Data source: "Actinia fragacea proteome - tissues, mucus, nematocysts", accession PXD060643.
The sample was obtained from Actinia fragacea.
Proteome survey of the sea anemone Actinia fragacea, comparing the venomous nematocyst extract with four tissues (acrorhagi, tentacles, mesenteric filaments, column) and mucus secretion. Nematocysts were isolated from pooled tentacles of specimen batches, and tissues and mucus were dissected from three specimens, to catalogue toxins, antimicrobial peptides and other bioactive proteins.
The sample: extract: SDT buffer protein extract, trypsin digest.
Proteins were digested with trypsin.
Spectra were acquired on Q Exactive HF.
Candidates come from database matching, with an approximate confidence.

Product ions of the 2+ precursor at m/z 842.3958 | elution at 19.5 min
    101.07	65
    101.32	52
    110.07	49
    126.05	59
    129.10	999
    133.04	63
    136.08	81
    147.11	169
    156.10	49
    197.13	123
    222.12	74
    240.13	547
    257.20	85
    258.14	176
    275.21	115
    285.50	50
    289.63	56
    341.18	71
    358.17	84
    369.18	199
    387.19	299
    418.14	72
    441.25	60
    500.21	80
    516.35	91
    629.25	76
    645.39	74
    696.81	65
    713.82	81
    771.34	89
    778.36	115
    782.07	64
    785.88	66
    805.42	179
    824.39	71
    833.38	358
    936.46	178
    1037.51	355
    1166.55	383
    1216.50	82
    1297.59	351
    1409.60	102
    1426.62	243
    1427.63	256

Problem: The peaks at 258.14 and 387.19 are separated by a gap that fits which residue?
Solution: With a residue mass of 129.04, glutamate (E) matches the gap of 129.05.

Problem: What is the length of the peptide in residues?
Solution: Number of residues: 13.

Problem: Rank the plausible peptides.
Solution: EKEMETMC(+57.02)EQLKK (0.99)

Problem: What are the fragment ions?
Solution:
ion	m/z
y1-H2O+	129.10
b2-H2O+	240.13
y9+	1166.55
precursor-H2O++	833.38
y8+	1037.51
y10+	1297.59
b3+	387.19
y11+ isotope	1427.63
y11+	1426.62
b3-H2O+	369.18
y6+	805.42
y7+	936.46
b2+	258.14
y1+	147.11
y2+	275.21
y11-NH3+	1409.60
y4+	516.35
y2-H2O+	257.20
y11++	713.82
b4-H2O+	500.21
b5-H2O+	629.25
y5+	645.39
int. C(+57.02)EQ	418.14
imm. Q	101.07
imm. C(cam)	133.04